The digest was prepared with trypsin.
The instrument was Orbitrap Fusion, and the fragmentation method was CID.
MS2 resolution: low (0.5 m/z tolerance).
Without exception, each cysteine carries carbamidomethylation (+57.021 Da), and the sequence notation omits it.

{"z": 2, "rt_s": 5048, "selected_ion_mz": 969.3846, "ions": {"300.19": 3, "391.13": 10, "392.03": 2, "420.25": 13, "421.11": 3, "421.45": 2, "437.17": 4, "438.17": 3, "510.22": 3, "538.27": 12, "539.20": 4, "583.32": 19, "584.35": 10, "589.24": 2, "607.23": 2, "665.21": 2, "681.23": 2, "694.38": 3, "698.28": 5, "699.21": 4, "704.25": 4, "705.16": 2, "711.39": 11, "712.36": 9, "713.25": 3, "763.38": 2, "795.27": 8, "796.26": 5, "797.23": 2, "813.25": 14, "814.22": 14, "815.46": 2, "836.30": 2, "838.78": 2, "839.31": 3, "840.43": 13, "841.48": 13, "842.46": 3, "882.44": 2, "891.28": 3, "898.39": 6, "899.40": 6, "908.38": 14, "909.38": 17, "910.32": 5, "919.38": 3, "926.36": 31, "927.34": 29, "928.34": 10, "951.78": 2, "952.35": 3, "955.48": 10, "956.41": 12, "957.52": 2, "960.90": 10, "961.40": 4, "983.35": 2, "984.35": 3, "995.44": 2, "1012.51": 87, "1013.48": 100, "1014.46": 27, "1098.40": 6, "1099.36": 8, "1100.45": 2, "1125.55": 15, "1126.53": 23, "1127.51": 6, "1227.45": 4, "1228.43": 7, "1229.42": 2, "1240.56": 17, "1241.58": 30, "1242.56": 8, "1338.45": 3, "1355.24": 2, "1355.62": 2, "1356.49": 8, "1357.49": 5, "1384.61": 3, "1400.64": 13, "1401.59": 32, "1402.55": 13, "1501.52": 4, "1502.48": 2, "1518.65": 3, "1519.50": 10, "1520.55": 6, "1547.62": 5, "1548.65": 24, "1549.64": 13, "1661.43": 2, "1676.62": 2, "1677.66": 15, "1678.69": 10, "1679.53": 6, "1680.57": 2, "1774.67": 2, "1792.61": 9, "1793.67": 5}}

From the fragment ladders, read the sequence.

The precursor ion (m/z 969.3846, charge 2+) has a neutral mass of 1936.755 Da.

Stepping through the y ions from the C-terminus, beginning from water plus a proton (19.018):
y? 420.25: +401.23 = a gap that this step does not resolve
y? 583.32: +163.07 = Y
y? 711.39: +128.07 = K/Q
y? 840.43: +129.04 = E
y? 955.48: +115.05 = D
y? 1012.51: +57.03 = G
y? 1125.55: +113.04 = L/I
y? 1240.56: +115.01 = D
y? 1400.64: +160.08 = C(+57.02)
y? 1547.62: +146.98 = F
y? 1676.62: +129.00 = E
From the final y ion to the full peptide (MH+): 261.14 = possibly C(+57.02) + T, or F + N, or M(+15.99) + N (order not shown)

b ladder, read from the N-terminal end, beginning with a proton (1.007):
b? 391.13: +390.12 = a gap that this step does not resolve
b? 538.27: +147.14 = F
b? 698.28: +160.01 = C(+57.02)
b? 813.25: +114.97 = D
b? 926.36: +113.11 = L/I
b? 983.35: +56.99 = G
b? 1098.40: +115.05 = D
b? 1227.45: +129.05 = E
b? 1518.65: +291.20 = possibly C(+57.02) + M, or K/Q + Y (order not shown)
Last b ion to MH+ minus water: 401.10 = a gap that this step does not resolve

Sequence with mass gaps: <gap 261.14>EFCDLGDE(K/Q)Y<gap 401.23>. L stands for leucine or isoleucine, which have the same mass.

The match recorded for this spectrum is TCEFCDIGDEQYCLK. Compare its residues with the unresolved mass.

261.14 = TC[Carbamidomethyl] (calculated 261.078)
401.23 = C[Carbamidomethyl]LK (calculated 401.210)
Total: 1936.764 Da calculated, 1936.755 Da from the precursor.

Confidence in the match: 99%
Annotation: 391.13 is b3; 392.03 is b3 isotope; 420.25 is y3; 421.11 is y3 isotope; 510.22 is a4; 538.27 is b4; 539.20 is b4 isotope; 583.32 is y4; 584.35 is y4 isotope; 681.23 is b5-NH3; 694.38 is y5-NH3; 698.28 is b5; 711.39 is y5; 795.27 is b6-H2O; 813.25 is b6; 840.43 is y6; 898.39 is a7; 908.38 is b7-H2O; 926.36 is b7; 955.48 is y7; 983.35 is b8; 995.44 is y8-NH3; 1012.51 is y8; 1098.40 is b9; 1125.55 is y9; 1227.45 is b10; 1240.56 is y10; 1338.45 is b11-NH3; 1400.64 is y11; 1501.52 is b12-NH3; 1502.48 is b12-NH3 isotope; 1518.65 is b12; 1547.62 is y12; 1676.62 is y13; 1774.67 is b14-NH3